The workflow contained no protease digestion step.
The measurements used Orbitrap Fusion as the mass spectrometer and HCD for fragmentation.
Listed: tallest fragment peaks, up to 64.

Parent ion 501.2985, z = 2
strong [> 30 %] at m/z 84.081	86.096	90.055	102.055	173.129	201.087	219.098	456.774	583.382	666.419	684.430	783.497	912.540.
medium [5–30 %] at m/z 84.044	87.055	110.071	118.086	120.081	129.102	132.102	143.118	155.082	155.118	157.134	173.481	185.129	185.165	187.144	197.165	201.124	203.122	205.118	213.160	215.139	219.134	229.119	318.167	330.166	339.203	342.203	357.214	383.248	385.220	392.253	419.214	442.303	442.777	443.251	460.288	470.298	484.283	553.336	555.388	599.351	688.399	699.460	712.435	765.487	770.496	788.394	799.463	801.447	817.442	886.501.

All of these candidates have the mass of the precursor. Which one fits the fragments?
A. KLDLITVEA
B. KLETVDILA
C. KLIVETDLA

Answer: A

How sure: 0.99
Fragment annotation: 783.497 b7; 201.087 y2-H2O; 86.096 immonium L/I; 90.055 y1; 583.382 b5; 84.081 immonium K-NH3; 102.055 immonium E; 684.430 b6; 912.540 b8; 456.774 b8 2+; 219.098 y2; 173.129 TV-CO internal; 666.419 b6-H2O; 84.044 immonium E-H2O; 201.124 TV internal; 229.119 LD internal; 470.298 b4; 383.248 b7-H2O 2+; 765.487 b7-H2O; 419.214 y4; 357.214 b3; 187.144 IT-CO internal; 330.166 TVE internal; 555.388 a5; 342.203 LDL internal; 442.303 a4; 215.139 IT internal; 392.253 b7 2+; 339.203 b3-H2O; 318.167 y3; 443.251 DLIT internal
Looks chimeric with: RIDITLSSV/2 at m/z 502.29, with 118.086 y1; 205.118 y2; 385.220 b3; 599.351 b5; 712.435 b6; 799.463 b7; 886.501 b8